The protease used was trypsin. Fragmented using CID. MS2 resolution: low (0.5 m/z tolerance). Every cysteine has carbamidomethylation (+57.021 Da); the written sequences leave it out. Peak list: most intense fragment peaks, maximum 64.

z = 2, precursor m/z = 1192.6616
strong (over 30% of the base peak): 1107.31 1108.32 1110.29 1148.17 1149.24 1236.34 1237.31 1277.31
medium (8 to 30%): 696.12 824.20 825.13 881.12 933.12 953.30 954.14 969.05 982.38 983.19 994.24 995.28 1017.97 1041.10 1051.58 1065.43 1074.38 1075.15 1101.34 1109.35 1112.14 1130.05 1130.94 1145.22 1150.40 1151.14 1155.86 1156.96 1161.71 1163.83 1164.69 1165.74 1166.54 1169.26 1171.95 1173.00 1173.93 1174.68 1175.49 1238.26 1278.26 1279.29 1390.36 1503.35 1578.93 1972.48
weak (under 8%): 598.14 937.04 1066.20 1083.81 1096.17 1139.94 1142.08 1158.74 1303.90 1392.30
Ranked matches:
1. GLIKPGESVLIEPTSGNTGIALAF - 90%
Modified residues: none; Formula: C108H178N26O34; Theoretical neutral mass: 2383.2999 Da; Precursor error: +3.7 ppm; Bond coverage: 9 of 23; Observed mass: 2383.309 Da; Residues the ladder does not order: L2-V9, P13-I20
Labelled peaks: 1148.17 y(12), 1277.31 y(13), 1390.36 y(14), 1163.83 y(23)++, 881.12 b(9), 994.24 b(10), 1107.31 b(11), 1236.34 b(12), 982.38 b(20)++, 1017.97 b(21)++, 1074.38 b(22)++, 1110.29 b(23)++, 933.12 y(10)-NH3, 1503.35 y(15) or b(15)-H2O, 1108.32 b(11) iso1, 1149.24 y(12) iso1, 1237.31 b(12) iso1, 1278.26 y(13) iso1